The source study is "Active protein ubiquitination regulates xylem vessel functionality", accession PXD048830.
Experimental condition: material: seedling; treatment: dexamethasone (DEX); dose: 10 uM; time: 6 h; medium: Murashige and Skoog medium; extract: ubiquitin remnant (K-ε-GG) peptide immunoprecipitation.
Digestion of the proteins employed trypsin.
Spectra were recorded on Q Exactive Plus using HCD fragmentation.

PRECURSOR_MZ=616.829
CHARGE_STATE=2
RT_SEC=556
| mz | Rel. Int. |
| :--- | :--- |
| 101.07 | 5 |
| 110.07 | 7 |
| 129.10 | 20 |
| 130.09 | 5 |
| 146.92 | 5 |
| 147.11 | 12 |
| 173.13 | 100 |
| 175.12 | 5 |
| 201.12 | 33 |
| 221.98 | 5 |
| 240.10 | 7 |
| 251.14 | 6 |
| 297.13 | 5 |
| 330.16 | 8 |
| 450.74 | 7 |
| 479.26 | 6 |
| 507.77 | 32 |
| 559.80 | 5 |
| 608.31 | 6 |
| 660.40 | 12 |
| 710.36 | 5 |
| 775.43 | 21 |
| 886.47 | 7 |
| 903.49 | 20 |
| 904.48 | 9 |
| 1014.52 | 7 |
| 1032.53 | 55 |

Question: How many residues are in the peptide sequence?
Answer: Residues: 10.

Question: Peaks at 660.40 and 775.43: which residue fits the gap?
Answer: The gap is 115.03, which matches aspartate (D), residue mass 115.03.

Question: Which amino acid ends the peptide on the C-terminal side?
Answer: That is lysine (K).

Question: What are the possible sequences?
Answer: TVEQDGK[+114.0429]TIK (99%)

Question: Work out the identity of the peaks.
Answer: 147.11 is y1, 660.40 is y5, 775.43 is y6, 903.49 is y7, 1032.53 is y8, 201.12 is b2, 330.16 is b3, 129.10 is y1-18, 130.09 is y1-17, 1014.52 is y8-18, 507.77 is y8-18^2+, 173.13 is a2, 608.31 is p-17^2+, 101.07 is imm(Q)